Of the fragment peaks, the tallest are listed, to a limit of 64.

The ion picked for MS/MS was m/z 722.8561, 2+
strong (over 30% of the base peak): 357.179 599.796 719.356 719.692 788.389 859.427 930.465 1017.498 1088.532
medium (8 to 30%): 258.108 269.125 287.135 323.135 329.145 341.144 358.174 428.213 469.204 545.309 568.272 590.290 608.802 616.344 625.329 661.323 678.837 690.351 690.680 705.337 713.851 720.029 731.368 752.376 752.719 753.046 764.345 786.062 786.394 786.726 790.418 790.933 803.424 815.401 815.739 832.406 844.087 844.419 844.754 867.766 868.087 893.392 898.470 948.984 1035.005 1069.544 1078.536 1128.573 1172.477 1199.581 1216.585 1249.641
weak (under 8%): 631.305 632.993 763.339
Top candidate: VEQASAAGDAEQLR
Posterior probability: 0.99
PTMs: none | Formula: C58H97N19O24 | Calculated mass: 1443.6954 Da | Mass error: +1.6 ppm | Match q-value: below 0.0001 | From protein: Signal peptidase I (lepB, Q1D6M0) | Measured neutral mass: 1443.698 Da
Peak identities:
int(EQ) 258.108
int(QAS-H2O) 269.125
int(QAS) 287.135
int(EQA) 329.145
b3 357.179
int(QASA) 358.174
b4 428.213
y4 545.309
b6-H2O 568.272
y12-H2O 2+ 599.796
y12 2+ 608.802
y5 616.344
parent-H2O 2+ 713.851
y6 731.368
y7 788.389
y8 859.427
y9 930.465
y10 1017.498
y11 1088.532
y12-NH3 1199.581
y12 1216.585

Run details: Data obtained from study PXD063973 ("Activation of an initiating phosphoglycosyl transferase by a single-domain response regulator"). This sample is of Myxococcus xanthus DK 1622 origin. Peptides were produced with trypsin as the protease. The mass spectrometer used was Orbitrap Exploris 480, with HCD as the fragmentation method.